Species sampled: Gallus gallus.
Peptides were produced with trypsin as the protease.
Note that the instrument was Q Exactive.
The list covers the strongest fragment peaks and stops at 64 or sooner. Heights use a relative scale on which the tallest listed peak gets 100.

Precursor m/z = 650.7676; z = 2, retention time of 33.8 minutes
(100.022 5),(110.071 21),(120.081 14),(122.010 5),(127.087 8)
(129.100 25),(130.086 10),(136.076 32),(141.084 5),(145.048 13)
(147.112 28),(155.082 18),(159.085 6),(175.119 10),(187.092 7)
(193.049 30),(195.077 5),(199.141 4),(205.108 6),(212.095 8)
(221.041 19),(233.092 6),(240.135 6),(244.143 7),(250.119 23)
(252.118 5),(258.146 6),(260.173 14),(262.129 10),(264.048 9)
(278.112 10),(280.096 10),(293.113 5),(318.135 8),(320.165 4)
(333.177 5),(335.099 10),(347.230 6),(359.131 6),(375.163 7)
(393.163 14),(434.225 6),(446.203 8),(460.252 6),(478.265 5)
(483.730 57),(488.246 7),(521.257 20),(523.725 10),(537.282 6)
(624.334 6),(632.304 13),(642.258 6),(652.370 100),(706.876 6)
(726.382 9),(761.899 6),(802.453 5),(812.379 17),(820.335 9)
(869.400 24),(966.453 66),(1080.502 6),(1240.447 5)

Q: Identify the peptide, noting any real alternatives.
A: AC[+45.9877]NPGYQSTADK
Confidence: firm, 99%
Could also be: none close

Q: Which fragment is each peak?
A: 130.09 (y1-NH3), 136.08 (immonium Y), 147.11 (y1), 193.05 (a2), 221.04 (b2), 333.18 (y3), 434.23 (y4), 446.20 (int(PGYQ)), 483.73 (y9 2+), 521.26 (y5), 642.26 (p-NH3 2+), 812.38 (y7), 869.40 (y8), 966.45 (y9), 1080.50 (y10)

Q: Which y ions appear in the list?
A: y1, y3, y4, y5, y7, y8, y9 and y10.